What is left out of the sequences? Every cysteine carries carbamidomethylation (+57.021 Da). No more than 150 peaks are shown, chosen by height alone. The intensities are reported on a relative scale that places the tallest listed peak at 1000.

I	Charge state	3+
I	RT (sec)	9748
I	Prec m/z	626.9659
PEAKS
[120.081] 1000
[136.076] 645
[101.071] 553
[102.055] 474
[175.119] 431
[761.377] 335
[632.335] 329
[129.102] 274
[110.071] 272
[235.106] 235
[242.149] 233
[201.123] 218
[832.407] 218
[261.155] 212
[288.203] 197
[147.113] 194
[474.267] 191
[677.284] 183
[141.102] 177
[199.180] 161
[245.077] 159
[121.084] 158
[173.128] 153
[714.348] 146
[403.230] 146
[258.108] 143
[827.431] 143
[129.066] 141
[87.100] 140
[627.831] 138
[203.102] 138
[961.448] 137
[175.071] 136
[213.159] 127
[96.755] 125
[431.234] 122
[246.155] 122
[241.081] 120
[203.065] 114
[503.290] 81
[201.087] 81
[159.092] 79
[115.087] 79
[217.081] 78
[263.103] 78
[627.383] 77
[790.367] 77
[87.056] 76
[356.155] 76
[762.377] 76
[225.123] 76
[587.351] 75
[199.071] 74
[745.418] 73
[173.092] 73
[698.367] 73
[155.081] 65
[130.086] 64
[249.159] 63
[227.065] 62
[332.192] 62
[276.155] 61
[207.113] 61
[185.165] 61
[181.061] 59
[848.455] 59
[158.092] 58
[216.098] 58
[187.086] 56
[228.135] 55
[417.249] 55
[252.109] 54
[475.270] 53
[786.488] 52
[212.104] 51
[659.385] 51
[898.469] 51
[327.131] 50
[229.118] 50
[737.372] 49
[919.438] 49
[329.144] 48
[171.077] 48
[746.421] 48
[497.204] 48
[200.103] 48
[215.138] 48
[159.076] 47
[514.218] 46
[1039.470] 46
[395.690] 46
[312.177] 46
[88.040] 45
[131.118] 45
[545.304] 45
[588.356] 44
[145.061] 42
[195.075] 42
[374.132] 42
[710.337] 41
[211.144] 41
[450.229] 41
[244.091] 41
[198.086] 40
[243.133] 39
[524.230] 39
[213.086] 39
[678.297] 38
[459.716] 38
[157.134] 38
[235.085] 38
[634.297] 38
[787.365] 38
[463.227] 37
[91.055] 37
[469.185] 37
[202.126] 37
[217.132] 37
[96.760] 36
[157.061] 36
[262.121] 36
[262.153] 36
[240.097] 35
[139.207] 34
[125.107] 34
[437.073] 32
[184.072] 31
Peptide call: APSGNSYIQEAESQEIR
Chance of being right: 0.99
Not ruled out: -
Modified residues: none
Chemical formula: C78H123N23O31
Intensity explained: 32%
Bonds covered: 11 of 16
Precursor neutral mass: 1877.876 Da
Order not shown by the fragments: A1-S6
Peak labels:
175.119 → y1 +R
288.203 → y2 +I
417.249 → y3 +E
545.304 → y4 +Q
632.335 → y5 +S
761.377 → y6 +E
832.407 → y7 +A
961.448 → y8 +E
514.218 → b6
677.284 → b7 +Y
790.367 → b8 +I
158.092 → y1-NH3
497.204 → b6-NH3
141.102 → a2
228.135 → a3
762.377 → a8
329.144 → internal QEA
356.155 → internal PSGN
87.056 → imm N
101.071 → imm Q
102.055 → imm E
136.076 → imm Y
Likely co-fragmented peptide: EDFDSALAAAGGK (2+, m/z 626.29): y1 147.113, b2 245.077, y3 261.155, y4 332.192, y5 403.230, y6 474.267, y7 587.351, y9 745.418

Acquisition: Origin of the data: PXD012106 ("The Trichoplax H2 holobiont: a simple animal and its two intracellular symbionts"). Organism(s): Trichoplax sp. H2. The sample: material: whole animals. The digestion used trypsin. Instrument: Q Exactive, HCD.